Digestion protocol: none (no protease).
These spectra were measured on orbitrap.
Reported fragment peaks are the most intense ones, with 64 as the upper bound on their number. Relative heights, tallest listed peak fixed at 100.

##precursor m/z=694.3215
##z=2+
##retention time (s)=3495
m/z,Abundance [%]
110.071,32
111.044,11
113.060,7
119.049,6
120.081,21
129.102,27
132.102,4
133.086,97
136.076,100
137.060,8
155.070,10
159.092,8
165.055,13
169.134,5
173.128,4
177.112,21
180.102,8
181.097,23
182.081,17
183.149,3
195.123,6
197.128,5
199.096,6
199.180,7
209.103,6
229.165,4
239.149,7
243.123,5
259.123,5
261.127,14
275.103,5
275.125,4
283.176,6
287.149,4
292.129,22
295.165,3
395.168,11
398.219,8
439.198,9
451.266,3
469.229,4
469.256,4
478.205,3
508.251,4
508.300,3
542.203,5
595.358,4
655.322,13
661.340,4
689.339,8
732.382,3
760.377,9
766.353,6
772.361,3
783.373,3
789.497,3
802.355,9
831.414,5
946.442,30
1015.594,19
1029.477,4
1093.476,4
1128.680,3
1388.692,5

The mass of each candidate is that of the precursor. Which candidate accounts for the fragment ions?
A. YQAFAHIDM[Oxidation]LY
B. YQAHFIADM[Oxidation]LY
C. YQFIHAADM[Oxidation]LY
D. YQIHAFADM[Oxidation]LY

Final answer: C, YQFIHAADM[Oxidation]LY. Matches (b and y ions) = 6 for A, 7 for B, 9 for C and 7 for D.

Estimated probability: 99%
Annotated peaks: 110.071 (Imm-H), 120.081 (Imm-F), 136.076 (Imm-Y), 182.081 (y1), 275.103 (b2-NH3), 292.129 (b2), 295.165 (y2), 395.168 (internal-HAAD), 398.219 (internal-FIH), 439.198 (b3), 469.256 (internal-FIHA), 661.340 (a5), 689.339 (b5), 732.382 (a6), 760.377 (b6), 772.361 (y7-CH4SO), 831.414 (b7), 946.442 (b8), 1029.477 (b9-CH4SO), 1093.476 (b9)